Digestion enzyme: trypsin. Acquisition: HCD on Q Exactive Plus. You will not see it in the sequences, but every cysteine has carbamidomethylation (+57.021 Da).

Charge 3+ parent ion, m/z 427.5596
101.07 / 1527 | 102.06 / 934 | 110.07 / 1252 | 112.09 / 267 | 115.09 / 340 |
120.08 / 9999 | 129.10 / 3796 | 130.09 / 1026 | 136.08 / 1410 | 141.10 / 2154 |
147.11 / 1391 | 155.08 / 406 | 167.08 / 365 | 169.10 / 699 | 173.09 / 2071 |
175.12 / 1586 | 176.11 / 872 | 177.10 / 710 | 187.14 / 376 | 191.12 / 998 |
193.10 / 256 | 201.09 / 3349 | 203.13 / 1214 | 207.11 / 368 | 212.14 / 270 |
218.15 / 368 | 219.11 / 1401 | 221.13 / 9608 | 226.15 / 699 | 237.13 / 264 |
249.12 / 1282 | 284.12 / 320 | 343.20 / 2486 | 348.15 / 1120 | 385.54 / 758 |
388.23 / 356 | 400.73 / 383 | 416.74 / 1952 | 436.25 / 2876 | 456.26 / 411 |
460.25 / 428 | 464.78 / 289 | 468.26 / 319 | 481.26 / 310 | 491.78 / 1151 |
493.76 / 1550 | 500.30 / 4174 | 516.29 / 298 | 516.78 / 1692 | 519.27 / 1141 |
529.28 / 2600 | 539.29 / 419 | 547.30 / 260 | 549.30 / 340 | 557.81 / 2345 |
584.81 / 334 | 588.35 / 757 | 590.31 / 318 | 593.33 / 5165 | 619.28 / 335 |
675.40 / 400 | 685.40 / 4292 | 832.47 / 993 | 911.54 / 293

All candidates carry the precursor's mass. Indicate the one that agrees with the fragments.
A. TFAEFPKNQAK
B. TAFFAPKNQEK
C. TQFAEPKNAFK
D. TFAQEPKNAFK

TFAEFPKNQAK, candidate A. The counts of b and y ions that match are 12 for A, 4 for B, 2 for C and 5 for D.

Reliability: confident
Ion assignments: 101.07 -> imm Q, 102.06 -> imm E, 120.08 -> imm F, 129.10 -> y1-H2O, 130.09 -> y1-NH3, 147.11 -> y1, 173.09 -> int. AE-CO, 191.12 -> int. FA-CO, 201.09 -> int. AE, 218.15 -> y2, 219.11 -> int. FA, 221.13 -> a2, 226.15 -> int. PK, 249.12 -> b2, 343.20 -> y6++, 348.15 -> int. FAE, 416.74 -> y7++, 460.25 -> y4, 468.26 -> int. PKNQ, 481.26 -> y8++, 516.78 -> y9++, 539.29 -> int. PKNQA, 588.35 -> y5, 590.31 -> y10++, 685.40 -> y6, 832.47 -> y7